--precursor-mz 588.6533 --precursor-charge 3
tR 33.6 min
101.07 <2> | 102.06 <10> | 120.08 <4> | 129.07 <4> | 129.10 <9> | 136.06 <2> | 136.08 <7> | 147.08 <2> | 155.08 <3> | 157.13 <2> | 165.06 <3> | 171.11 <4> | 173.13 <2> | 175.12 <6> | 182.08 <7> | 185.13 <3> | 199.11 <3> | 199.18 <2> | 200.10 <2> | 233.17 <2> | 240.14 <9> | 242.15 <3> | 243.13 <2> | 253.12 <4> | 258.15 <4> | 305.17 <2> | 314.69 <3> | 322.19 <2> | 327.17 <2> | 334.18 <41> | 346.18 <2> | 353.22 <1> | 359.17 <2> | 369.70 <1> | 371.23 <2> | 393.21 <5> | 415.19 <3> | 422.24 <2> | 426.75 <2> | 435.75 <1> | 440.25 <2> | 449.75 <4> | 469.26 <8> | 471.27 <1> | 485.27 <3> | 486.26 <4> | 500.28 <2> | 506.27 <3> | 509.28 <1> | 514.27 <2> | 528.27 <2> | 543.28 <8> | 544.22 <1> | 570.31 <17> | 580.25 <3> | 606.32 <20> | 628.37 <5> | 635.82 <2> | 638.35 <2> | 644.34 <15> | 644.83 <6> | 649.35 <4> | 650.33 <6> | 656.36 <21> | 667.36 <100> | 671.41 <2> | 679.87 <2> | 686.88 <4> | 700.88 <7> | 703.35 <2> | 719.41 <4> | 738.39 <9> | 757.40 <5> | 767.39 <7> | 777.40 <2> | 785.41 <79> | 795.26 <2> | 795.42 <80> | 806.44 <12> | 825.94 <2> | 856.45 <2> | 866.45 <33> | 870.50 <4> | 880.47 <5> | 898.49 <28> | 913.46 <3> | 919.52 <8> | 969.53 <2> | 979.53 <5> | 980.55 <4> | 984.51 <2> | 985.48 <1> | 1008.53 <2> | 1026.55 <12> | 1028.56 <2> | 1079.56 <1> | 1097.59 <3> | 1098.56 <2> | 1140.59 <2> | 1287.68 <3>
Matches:
- KLEDGIEIAGAPTFFR	0.95
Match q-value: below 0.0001
From protein: UPF0033 domain-containing protein (MMP1634, Q6LWS2)
Measured neutral mass: 1762.938 Da
Residues the ladder does not order: K1-E3
Fragment ions:
AG-CO internal 101.07
E immonium 102.06
F immonium 120.08
AG internal 129.07
IA-CO internal 157.13
GI internal 171.11
y1 175.12
IA internal 185.13
PT internal 199.11
AGA internal 200.10
IAG internal 242.15
LE internal 243.13
y2-NH3 305.17
y2 322.19
GAPT internal 327.17
y5++ 334.18
b3-H2O 353.22
y6++ 369.70
b3 371.23
b7++ 393.21
b8++ 449.75
y3 469.26
b9++ 485.27
b4 486.26
b5 543.28
y4 570.31
a6 628.37
b6-H2O 638.35
y5-H2O 649.35
y5-NH3 650.33
b6 656.36
y5 667.36
y6 738.39
b7-H2O 767.39
y7-H2O 777.40
b7 785.41
y7 795.42
y8 866.45
b8-H2O 880.47
b8 898.49
b9 969.53
y9 979.53
b10-H2O 1008.53
b10 1026.55
b11 1097.59

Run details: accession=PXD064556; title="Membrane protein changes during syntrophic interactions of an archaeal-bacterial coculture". Species in the dataset: Nitratidesulfovibrio vulgaris str. Hildenborough and Methanococcus maripaludis S2. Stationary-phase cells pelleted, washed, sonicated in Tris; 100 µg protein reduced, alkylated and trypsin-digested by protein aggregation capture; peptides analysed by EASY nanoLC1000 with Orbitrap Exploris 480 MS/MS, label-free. Experimental condition: treatment: monoculture; material: whole cells; medium: CCMA medium, anaerobic, 37 °C; time: stationary phase. The proteins were cleaved with trypsin. The spectra come from Orbitrap Exploris 480, and fragmentation was by HCD.